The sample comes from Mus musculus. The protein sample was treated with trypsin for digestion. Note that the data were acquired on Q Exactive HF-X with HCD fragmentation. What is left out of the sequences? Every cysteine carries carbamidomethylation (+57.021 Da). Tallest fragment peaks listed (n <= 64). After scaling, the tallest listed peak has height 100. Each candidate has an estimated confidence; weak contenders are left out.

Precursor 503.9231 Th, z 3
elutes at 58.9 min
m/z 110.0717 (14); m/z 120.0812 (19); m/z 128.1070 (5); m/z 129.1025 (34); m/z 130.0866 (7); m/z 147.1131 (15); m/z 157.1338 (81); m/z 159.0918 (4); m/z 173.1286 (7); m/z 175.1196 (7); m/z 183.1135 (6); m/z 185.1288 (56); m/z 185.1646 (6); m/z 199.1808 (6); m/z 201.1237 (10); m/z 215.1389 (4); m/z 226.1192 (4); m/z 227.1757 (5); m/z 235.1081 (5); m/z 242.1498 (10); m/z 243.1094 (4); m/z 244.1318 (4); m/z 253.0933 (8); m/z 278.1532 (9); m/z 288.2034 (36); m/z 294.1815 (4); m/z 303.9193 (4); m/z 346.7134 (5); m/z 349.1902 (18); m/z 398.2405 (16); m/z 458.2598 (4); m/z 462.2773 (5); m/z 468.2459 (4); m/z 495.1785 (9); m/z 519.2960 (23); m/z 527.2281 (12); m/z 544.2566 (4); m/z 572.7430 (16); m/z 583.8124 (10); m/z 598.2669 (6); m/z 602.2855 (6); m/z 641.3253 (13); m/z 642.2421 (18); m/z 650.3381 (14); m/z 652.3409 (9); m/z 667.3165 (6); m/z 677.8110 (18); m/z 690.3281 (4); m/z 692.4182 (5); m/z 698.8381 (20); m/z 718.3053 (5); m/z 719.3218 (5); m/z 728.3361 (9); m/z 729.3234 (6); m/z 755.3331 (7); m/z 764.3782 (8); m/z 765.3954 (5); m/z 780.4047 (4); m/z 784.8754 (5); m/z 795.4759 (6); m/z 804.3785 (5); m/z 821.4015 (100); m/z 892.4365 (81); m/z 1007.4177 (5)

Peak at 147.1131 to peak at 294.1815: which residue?
Delta = 147.0684; match: phenylalanine (F) (residue mass 147.0684).

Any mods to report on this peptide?
Negative.

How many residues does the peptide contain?
Peptide length = 13 residues.

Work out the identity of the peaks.
147.1131: y1 +K; 294.1815: y2 +F; 468.2459: y4 +SS; 519.2960: y9^2; 583.8124: y10^2 +E; 641.3253: y11^2 +D; 698.8381: y12^2 +D; 129.1025: y1-H2O; 130.0866: y1-NH3; 690.3281: y12-NH3^2; 201.1237: a2; 120.0812: Imm-F

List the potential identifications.
  LDDERVNSLSSFK, probability 99%
Another precursor seems to contribute: IAGNMGLAMK (2+), giving 185.1288: b2; 242.1498: b3; 278.1532: y2; 349.1902: y3; 462.2773: y4; 544.2566: b6; 650.3381: y6; 764.3782: y7; 821.4015: y8; 892.4365: y9